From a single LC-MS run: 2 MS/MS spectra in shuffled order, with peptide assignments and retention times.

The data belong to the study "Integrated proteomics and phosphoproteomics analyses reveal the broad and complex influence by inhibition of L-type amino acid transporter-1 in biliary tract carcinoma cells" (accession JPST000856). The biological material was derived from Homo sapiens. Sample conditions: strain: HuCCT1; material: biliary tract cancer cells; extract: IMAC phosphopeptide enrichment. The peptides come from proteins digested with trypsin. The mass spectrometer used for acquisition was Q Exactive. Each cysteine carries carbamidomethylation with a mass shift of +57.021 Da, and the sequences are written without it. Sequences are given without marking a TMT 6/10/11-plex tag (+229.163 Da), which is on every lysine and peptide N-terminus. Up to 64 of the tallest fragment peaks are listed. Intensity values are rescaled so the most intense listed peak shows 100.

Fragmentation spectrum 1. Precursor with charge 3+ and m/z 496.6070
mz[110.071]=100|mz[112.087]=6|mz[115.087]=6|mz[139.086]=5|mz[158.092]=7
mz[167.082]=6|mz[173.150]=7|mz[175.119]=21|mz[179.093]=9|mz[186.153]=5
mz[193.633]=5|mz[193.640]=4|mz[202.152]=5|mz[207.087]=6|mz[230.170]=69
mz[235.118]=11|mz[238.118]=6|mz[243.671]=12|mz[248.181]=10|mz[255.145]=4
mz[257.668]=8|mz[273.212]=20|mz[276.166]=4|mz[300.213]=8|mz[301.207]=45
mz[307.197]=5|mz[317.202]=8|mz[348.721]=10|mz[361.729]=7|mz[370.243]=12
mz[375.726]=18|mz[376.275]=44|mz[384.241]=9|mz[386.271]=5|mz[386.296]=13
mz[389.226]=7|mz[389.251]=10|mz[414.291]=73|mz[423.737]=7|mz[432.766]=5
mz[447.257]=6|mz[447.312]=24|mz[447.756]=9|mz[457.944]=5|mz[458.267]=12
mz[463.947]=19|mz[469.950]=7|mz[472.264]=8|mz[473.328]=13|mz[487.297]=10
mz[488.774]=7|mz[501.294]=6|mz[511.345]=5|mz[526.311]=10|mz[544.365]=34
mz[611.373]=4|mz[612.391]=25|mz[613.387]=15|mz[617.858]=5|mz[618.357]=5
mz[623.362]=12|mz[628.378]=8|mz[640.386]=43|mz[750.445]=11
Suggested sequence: RQLS(+79.97)APHITR (99%)
Assigned peaks: 175.12: y1; 276.17: y2; 389.25: y3; 526.31: y4; 623.36: y5; 386.27: b1; 193.64: b1^2; 257.67: b2^2; 158.09: y1-NH3; 255.15: y4-NH3^2; 348.72: b4-H3PO4^2; 384.24: b5-H3PO4^2; 432.77: b6-H3PO4^2; 501.29: b7-H3PO4^2; 463.95: parent-H3PO4^3; 110.07: imm H; 112.09: imm R-NH3; 230.17: cleaved tag
Elution time: 45.8 minutes

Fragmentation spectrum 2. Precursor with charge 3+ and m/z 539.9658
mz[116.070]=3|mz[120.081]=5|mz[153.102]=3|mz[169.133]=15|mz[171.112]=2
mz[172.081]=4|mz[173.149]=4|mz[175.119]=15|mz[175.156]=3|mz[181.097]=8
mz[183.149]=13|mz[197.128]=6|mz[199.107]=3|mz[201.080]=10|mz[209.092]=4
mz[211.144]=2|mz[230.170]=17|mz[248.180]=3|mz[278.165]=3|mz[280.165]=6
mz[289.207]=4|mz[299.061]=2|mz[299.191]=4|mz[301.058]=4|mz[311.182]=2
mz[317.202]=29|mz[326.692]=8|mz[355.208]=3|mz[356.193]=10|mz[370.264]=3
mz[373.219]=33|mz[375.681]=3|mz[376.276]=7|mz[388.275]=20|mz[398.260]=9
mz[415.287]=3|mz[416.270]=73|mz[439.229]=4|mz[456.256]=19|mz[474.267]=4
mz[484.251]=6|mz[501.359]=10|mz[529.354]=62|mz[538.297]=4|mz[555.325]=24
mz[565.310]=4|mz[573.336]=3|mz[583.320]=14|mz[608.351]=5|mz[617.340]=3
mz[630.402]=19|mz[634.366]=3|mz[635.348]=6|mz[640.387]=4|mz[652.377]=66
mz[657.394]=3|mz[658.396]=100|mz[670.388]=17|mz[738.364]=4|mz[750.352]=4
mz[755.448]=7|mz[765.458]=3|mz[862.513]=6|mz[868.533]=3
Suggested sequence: SVIEPLPVT(+79.97)PTR (99%)
Assigned peaks: 175.12: y1; 373.22: y3; 750.35: y6; 375.68: y6^2; 317.20: b1; 416.27: b2; 529.35: b3; 658.40: b4; 755.45: b5; 868.53: b6; 355.21: y3-H2O; 356.19: y3-NH3; 456.26: y4-H3PO4; 555.33: y5-H3PO4; 278.17: y5-H3PO4^2; 652.38: y6-H3PO4; 326.69: y6-H3PO4^2; 765.46: y7-H3PO4; 862.51: y8-H3PO4; 398.26: b2-H2O; 640.39: b4-H2O; 289.21: a1; 388.28: a2; 501.36: a3; 630.40: a4; 169.13: int. PV-CO; 171.11: int. PT-CO; 181.10: int. PT-H2O; 183.15: int. PL-CO; 197.13: int. PV; 199.11: int. PT; 211.14: int. PL; 230.17: cleaved tag
Elution time: 71.2 minutes